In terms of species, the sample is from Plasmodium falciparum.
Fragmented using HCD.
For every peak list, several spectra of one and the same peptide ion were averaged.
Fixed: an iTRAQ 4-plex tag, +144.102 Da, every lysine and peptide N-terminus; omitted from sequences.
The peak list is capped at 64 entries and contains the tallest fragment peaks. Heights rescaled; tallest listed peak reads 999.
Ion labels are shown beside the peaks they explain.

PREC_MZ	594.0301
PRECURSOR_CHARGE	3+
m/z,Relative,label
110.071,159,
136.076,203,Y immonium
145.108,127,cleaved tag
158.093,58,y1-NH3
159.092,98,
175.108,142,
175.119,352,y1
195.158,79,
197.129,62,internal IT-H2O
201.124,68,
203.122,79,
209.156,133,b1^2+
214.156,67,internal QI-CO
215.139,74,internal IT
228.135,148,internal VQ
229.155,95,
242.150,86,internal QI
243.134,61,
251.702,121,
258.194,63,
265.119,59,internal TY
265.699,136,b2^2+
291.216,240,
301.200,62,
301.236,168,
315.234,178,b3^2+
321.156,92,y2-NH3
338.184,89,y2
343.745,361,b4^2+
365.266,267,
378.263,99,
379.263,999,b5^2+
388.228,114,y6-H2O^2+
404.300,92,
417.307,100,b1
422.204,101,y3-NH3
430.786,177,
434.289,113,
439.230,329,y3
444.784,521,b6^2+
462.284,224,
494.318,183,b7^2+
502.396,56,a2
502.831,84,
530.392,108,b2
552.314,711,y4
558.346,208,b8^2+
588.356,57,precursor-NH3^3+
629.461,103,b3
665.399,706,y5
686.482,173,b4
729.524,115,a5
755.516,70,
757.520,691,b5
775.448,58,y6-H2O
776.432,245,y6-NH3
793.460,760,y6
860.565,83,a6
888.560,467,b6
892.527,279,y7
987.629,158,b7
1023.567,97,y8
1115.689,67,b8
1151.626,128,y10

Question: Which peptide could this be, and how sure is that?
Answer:
1. KIVGAMVQIITYR (prob. 0.99)

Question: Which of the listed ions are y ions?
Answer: y1, y2, y3, y4, y5, y6, y7, y8 and y10.

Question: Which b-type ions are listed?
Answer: b1, b2, b3, b4, b5, b6, b7 and b8.

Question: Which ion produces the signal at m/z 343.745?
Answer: Ion: b4^2+. m/z: 343.745. Corresponds to the first 4 residues (KIVG), charge 2+.